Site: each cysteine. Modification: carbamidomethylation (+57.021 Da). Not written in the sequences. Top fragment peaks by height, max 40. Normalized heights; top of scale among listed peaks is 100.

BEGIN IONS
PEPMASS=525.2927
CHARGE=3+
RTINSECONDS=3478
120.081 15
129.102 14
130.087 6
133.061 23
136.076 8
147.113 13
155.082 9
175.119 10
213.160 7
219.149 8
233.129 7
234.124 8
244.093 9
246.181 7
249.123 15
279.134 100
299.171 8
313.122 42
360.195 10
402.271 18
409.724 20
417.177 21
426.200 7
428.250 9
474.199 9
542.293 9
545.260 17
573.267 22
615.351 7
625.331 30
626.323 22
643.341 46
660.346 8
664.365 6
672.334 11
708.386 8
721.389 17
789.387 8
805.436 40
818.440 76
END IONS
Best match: KAEVNTIPGFDGVVK - confident
Molecular formula: C71H116N18O22
Monoisotopic mass: 1572.8512 Da
Error: +3.2 ppm
Matched intensity: 48%
Bonds covered: 9 of 14
Protein: Propionyl-CoA carboxylase alpha chain, mitochondrial (PCCA, P05165)
Protein positions: 186-200
Measured neutral mass: 1572.856 Da
Order not fixed by the main ion series: K1-V4, F10-D11, G12-V13
Explained peaks: 120.081 is F immonium; 129.102 is y1-H2O; 130.087 is y1-NH3; 147.113 is y1; 155.082 is int PG; 246.181 is y2; 402.271 is y4; 409.724 is y8++; 417.177 is int PGFD; 428.250 is b4; 474.199 is int PGFDG; 542.293 is b5; 573.267 is int PGFDGV; 625.331 is b6-H2O; 643.341 is b6; 664.365 is y6; 721.389 is y7; 818.440 is y8

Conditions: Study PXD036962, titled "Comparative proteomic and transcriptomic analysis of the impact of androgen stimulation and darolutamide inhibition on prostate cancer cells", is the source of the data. The analysed material came from Homo sapiens. Experimental condition: strain: VCaP; material: prostate cancer cell line. Proteolytic enzyme: trypsin. Tandem mass spectra were obtained on Q Exactive Plus by means of HCD fragmentation.